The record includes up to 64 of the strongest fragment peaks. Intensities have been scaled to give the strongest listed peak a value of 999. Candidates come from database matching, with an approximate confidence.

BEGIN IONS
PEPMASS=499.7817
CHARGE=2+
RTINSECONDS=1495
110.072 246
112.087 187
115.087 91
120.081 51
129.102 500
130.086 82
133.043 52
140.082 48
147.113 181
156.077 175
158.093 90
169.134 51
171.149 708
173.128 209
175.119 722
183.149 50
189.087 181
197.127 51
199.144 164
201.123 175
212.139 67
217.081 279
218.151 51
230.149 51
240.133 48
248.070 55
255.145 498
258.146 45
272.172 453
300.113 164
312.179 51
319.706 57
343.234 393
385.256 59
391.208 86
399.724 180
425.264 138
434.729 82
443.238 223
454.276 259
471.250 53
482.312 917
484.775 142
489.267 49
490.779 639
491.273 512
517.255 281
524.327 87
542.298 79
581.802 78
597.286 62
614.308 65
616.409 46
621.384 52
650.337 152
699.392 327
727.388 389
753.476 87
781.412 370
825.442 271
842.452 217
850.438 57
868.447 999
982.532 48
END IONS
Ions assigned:
  112.087 immonium R-NH3
  133.043 immonium C(cam)
  158.093 y_1-NH3+
  173.128 a_2+
  175.119 y_1+
  201.123 b_2+
  248.070 internal-SC[Carbamidomethyl]
  255.145 y_2-NH3+
  272.172 y_2+
  319.706 y_5++
  385.256 y_3+
  391.208 y_6-NH3++
  399.724 y_6++
  434.729 y_7-NH3++
  443.238 y_7++
  482.312 y_4+
  490.779 precursor-H2O++
  491.273 precursor-NH3++
  517.255 b_4+
  597.286 b_5-NH3+
  614.308 b_5+
  621.384 y_5-NH3+
  727.388 b_6+
  781.412 y_6-NH3+
  868.447 y_7-NH3+
Possible identities:
1) ISC[Carbamidomethyl]RPLPR (secure, 99%)
Mods: carbamidomethylation on C3
Elemental formula: C42H75N15O11S
Mass error: -0.3 ppm
Explained intensity: 56%
Cleavages seen: 7 of 7
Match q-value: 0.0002
Precursor neutral mass: 997.549 Da

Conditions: Organism: Homo sapiens. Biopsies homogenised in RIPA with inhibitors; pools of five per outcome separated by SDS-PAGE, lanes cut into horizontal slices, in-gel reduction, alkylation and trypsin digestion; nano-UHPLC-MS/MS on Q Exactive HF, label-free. Recorded for this sample: run type: fraction series; material: kidney cortex biopsy, pooled; fraction: gel slice 14. Proteolytic enzyme: trypsin. Which instrument? Q Exactive HF.